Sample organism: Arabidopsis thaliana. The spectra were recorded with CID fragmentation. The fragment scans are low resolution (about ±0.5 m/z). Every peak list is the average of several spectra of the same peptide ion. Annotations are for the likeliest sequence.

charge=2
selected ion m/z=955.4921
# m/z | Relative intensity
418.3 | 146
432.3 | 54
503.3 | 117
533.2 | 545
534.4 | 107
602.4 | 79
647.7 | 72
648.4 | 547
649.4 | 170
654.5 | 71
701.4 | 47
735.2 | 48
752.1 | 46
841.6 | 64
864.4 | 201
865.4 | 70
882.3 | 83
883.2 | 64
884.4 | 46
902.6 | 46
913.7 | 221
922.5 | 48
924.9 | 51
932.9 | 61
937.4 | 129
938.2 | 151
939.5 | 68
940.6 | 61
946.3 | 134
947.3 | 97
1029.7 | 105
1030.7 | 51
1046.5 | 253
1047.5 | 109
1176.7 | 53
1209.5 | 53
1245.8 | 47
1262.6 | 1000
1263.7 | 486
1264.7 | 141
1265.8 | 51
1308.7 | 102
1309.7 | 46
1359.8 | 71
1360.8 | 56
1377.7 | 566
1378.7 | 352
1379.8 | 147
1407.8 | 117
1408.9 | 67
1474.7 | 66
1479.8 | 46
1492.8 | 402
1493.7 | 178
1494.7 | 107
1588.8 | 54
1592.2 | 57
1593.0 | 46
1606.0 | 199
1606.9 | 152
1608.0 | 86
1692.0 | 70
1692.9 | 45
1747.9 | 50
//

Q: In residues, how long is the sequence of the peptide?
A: The peptide is 16 residues long.

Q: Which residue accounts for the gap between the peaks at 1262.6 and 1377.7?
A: That is a gap of 115.1, so it matches aspartate (D) (residue mass 115.0).

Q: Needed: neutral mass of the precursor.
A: The expression (m/z − 1.00728) × 2 evaluates to 1908.970 Da.

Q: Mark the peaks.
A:
- 432.3: y4
- 503.3: y5
- 602.4: y6
- 701.4: y7
- 902.6: y9
- 1046.5: y11
- 1262.6: y13
- 1377.7: y14
- 1492.8: y15
- 418.3: b1
- 533.2: b2
- 648.4: b3
- 735.2: b4
- 864.4: b5
- 1209.5: b9
- 1308.7: b10
- 1407.8: b11
- 1359.8: y14-H2O
- 1474.7: y15-H2O
- 946.3: p-H2O^2
- 534.4: b2 isotope
- 649.4: b3 isotope
- 865.4: b5 isotope
- 1047.5: y11 isotope
- 1263.7: y13 isotope
- 1309.7: b10 isotope
- 1360.8: y14-H2O isotope
- 1378.7: y14 isotope
- 1408.9: b11 isotope
- 1493.7: y15 isotope

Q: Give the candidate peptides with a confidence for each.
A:
1. [iTRAQ8plex]-IDDSESGSNVVALGSR | almost certain

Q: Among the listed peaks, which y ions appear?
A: y4, y5, y6, y7, y9, y11, y13, y14 and y15.

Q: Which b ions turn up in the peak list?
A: b1, b2, b3, b4, b5, b9, b10 and b11.

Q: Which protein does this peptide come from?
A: SufE-like protein 1, chloroplastic/mitochondrial (SUFE1, Q84W65), residues 266 to 281.

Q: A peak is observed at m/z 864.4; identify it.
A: The peak at m/z 864.4 is b5: the first 5 residues (IDDSE), charge 1+.